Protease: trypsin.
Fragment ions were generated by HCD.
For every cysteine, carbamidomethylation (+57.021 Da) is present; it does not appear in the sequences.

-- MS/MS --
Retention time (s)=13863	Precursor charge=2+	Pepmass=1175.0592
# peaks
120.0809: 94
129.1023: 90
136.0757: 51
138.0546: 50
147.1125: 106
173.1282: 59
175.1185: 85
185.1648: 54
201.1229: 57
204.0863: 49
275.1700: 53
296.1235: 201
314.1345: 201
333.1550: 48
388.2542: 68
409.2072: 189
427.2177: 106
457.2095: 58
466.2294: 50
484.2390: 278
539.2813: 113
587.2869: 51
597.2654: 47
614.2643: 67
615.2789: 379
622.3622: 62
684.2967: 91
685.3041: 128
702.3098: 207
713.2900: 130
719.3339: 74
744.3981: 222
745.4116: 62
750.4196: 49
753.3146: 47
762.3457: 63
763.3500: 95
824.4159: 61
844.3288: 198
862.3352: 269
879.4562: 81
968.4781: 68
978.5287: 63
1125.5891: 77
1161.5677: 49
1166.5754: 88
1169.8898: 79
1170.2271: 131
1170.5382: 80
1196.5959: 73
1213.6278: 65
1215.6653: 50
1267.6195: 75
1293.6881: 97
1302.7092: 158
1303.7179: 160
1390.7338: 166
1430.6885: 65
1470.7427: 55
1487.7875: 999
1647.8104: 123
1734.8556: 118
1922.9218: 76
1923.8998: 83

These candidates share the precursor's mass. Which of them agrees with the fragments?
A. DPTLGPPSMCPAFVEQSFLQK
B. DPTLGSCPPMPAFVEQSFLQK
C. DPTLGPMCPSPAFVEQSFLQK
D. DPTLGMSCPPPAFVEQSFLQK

Option D, DPTLGMSCPPPAFVEQSFLQK. A count of matched b and y ions gives 13 for A, 13 for B, 13 for C and 22 for D.

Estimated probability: 99%
Fragment assignments: 147.1125 y1, 275.1700 y2, 388.2542 y3, 622.3622 y5, 750.4196 y6, 879.4562 y7, 978.5287 y8, 1125.5891 y9, 1293.6881 y11, 1390.7338 y12, 1487.7875 y13, 744.3981 y13++, 1647.8104 y14, 824.4159 y14++, 1734.8556 y15, 1922.9218 y17, 314.1345 b3, 427.2177 b4, 484.2390 b5, 615.2789 b6, 702.3098 b7, 862.3352 b8, 129.1023 y1-H2O, 1470.7427 y13-NH3, 296.1235 b3-H2O, 409.2072 b4-H2O, 466.2294 b5-H2O, 597.2654 b6-H2O, 684.2967 b7-H2O, 844.3288 b8-H2O, 587.2869 a6, 120.0809 immonium F